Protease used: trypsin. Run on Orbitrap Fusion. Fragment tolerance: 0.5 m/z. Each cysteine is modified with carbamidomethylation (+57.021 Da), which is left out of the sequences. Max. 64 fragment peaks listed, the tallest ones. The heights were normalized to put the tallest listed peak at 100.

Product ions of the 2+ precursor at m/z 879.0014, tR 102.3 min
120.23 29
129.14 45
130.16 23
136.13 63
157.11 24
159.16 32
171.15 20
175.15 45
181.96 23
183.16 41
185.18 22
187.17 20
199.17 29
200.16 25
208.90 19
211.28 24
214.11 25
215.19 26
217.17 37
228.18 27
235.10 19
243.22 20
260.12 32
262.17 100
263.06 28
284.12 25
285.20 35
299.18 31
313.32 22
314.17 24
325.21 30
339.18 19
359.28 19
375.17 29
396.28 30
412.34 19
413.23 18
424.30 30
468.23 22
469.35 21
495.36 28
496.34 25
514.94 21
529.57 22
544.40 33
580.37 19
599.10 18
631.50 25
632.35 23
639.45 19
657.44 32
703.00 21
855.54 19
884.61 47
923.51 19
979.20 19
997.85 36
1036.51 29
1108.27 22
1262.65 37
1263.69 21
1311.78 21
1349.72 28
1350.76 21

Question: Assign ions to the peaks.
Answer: 260.12: y2+, 359.28: y3+, 544.40: y6+, 657.44: y7+, 884.61: y10+, 997.85: y11+, 1311.78: y14+, 262.17: b2+, 375.17: b3+, 632.35: b6+, 129.14: y1-H2O+, 243.22: y2-NH3+, 412.34: y4-H2O+, 639.45: y7-H2O+, 855.54: b8-H2O+

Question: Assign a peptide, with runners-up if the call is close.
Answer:
1) FNLAGEQLGAVIGGAVLK - 99%